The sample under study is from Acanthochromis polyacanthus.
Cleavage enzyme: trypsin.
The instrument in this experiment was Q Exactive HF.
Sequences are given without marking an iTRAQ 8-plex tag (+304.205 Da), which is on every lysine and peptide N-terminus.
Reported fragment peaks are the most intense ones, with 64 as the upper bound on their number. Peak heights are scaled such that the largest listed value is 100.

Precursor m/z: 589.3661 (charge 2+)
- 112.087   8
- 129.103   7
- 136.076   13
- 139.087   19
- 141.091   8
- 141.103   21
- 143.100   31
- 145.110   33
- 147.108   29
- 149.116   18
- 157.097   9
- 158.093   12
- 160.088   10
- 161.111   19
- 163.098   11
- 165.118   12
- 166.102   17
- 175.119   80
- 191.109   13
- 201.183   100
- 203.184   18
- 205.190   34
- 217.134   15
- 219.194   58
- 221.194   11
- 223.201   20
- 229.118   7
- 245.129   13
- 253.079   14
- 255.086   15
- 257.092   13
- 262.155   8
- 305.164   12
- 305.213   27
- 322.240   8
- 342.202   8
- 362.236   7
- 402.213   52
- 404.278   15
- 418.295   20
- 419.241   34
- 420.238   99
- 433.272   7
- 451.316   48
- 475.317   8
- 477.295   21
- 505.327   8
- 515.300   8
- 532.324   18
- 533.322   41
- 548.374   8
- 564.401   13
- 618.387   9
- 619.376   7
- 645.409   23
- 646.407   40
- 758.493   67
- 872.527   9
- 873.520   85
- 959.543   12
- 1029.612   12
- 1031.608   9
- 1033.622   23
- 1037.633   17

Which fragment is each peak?
y1 +R (175.119), y3 +PF (419.241), y4 +L (532.324), y5 +I (645.409), y6 +I (758.493), b1 +D (420.238), b2 +I (533.322), b3 +I (646.407), y1-NH3 (158.093), y2-NH3 (305.164), y3-NH3 (402.213), y4-NH3 (515.300), a2 (505.327), R-NH3 immonium (112.087), whole tag (305.213)

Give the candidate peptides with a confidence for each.
DIILPFR
How sure: 99%

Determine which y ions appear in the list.
y1, y3, y4, y5 and y6.

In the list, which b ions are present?
b1, b2 and b3.

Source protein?
Adaptor related protein complex 2 subunit mu 1a (A0A3Q1F1H4), residues 289 to 295 (shared; other genes: 2).

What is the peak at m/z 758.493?
m/z 758.493: y6, the last 6 residues (IILPFR), charge 1+.